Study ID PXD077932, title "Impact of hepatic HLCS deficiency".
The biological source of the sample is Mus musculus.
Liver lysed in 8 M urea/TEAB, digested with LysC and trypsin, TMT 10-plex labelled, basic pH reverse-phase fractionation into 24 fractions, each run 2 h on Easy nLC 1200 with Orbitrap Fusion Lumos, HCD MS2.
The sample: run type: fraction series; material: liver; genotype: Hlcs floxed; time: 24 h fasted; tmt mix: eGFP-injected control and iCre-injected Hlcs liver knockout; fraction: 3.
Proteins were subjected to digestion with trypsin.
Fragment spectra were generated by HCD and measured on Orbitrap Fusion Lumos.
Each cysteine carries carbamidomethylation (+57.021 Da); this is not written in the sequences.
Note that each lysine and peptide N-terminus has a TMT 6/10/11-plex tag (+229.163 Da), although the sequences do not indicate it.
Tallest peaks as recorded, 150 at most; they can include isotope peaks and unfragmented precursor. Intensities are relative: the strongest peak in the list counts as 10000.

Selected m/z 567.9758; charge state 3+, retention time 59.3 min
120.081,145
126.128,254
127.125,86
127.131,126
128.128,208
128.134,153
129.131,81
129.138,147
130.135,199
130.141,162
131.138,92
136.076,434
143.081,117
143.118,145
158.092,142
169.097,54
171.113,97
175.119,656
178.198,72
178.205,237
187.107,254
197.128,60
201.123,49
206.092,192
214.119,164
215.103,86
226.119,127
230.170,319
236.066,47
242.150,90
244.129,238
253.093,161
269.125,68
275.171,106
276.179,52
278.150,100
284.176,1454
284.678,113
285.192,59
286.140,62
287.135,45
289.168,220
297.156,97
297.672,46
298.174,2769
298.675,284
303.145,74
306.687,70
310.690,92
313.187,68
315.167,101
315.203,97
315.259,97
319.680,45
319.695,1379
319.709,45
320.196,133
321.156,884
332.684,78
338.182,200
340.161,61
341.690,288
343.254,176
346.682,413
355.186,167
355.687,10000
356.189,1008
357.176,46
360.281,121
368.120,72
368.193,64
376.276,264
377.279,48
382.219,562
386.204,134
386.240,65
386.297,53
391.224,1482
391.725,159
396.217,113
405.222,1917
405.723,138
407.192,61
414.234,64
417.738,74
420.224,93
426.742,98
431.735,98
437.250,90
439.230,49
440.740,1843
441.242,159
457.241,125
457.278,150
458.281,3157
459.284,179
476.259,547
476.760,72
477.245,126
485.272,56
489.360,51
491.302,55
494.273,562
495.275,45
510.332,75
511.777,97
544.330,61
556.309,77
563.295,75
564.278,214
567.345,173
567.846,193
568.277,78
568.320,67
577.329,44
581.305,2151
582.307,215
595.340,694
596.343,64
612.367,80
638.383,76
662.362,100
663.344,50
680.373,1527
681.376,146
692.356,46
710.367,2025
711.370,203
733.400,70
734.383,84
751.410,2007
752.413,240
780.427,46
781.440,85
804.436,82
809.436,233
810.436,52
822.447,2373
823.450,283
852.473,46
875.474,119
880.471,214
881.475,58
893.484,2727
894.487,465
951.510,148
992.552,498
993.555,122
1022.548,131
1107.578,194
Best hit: LDHDVAAAVSGVYR
Estimated confidence: near certain, 99%
Runners-up: none in contention
PTMs: only the fixed ones; Molecular formula: C72[13C]4H121N20[15N]O23; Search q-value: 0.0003; Organism: Mus musculus; Order not fixed by the main ion series: none
What each peak is:
tag reporter	126.128
tag reporter	127.125
tag reporter	127.131
tag reporter	128.128
tag reporter	128.134
tag reporter	129.131
tag reporter	129.138
tag reporter	130.135
tag reporter	130.141
tag reporter	131.138
imm Y	136.076
internal AA	143.081
internal VA-CO	143.118
y1-NH3	158.092
internal VS-H2O	169.097
internal VA	171.113
y1	175.119
internal VS	187.107
internal AAA	214.119
internal DV	215.103
internal VSG-H2O	226.119
whole tag	230.170
internal VAA	242.150
internal VSG	244.129
internal DH	253.093
internal DVA	286.140
b3-H2O++	289.168
b3++	298.174
b3++ 13C	298.675
internal VAAA	313.187
internal AVSG	315.167
a1	315.259
y2-NH3	321.156
y2	338.182
b1	343.254
b4-H2O++	346.682
b4++	355.687
b4++ 13C	356.189
internal DVAA	357.176
internal DHD	368.120
b5-H2O++	396.217
b5++	405.222
b5++ 13C	405.723
internal SGVY	407.192
y3-NH3	420.224
b6-H2O++	431.735
y3	437.250
b6++	440.740
b6++ 13C	441.242
b2	458.281
b2 13C	459.284
b7++	476.259
b7++ 13C	476.760
y4-NH3	477.245
y4	494.273
y4 13C	495.275
b8++	511.777
y5-H2O	563.295
y5-NH3	564.278
b3-H2O	577.329
y5	581.305
y5 13C	582.307
b3	595.340
b3 13C	596.343
y6-H2O	662.362
y6-NH3	663.344
y6	680.373
y6 13C	681.376
b4-H2O	692.356
b4	710.367
b4 13C	711.370
y7-H2O	733.400
y7-NH3	734.383
y7	751.410
y7 13C	752.413
a5	781.440
y8-H2O	804.436
b5	809.436
b5 13C	810.436
y8	822.447
y8 13C	823.450
a6	852.473
y9-H2O	875.474
b6	880.471
b6 13C	881.475
y9	893.484
y9 13C	894.487
b7	951.510
y10	992.552
y10 13C	993.555
b8	1022.548
y11	1107.578